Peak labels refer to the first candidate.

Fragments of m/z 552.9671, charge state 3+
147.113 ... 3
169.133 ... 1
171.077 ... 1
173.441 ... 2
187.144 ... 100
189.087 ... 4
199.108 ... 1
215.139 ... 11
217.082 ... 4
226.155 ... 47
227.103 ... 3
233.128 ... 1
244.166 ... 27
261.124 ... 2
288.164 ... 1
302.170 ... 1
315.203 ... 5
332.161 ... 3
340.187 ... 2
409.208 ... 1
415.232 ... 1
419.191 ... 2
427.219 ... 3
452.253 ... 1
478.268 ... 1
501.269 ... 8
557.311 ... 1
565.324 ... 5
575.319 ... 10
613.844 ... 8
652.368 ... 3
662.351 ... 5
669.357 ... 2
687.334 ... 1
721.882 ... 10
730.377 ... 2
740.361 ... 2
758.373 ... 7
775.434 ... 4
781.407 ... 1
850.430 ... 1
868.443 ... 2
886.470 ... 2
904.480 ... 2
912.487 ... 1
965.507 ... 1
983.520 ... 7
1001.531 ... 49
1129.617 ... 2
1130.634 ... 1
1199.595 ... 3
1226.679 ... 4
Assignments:
- 147.113: y1 +K
- 244.166: y2 +P
- 315.203: y3 +A
- 478.268: y4 +Y
- 575.319: y5 +P
- 288.164: y5^2+
- 662.351: y6 +S
- 775.434: y7 +L
- 904.480: y8 +E
- 1001.531: y9 +P
- 501.269: y9^2+
- 1129.617: y10 +K
- 1226.679: y11 +P
- 613.844: y11^2+
- 721.882: y13^2+ +SQ[+0.9840]
- 215.139: b2 +TI
- 302.170: b3 +S
- 226.155: y2-18
- 886.470: y8-18
- 983.520: y9-18
- 669.357: y12-18^2+
- 187.144: a2
- 189.087: internal SQ[+0.9840]-28
- 199.108: internal Q[+0.9840]P-28
- 217.082: internal SQ[+0.9840]
- 227.103: internal Q[+0.9840]P
- 233.128: internal PY-28
- 261.124: internal PY
- 332.161: internal PYA
- 340.187: internal PEL
- 419.191: internal SPYA
- 427.219: internal ISQ[+0.9840]P
- 452.253: internal Q[+0.9840]PKP
- 652.368: internal PKPELS
- 687.334: internal PELSPY
Ranking:
  TISQ[+0.9840]PKPELSPYAPK, probability 99%
Formula: C76H121N17O24; Calculated monoisotopic mass: 1655.8770 Da; Precursor mass error: +1.5 ppm; Intensity explained: 91%; Bonds covered: 13 of 14; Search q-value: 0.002; Precursor neutral mass: 1655.879 Da

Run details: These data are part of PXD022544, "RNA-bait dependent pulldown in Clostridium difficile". Organism(s): Clostridioides difficile 630. Recorded for this sample: strain: 630; material: cell lysate; extract: RNA-bait pull-down eluate (streptavidin beads). Cleaved with trypsin. The instrument was Orbitrap Fusion, and the fragmentation method was HCD.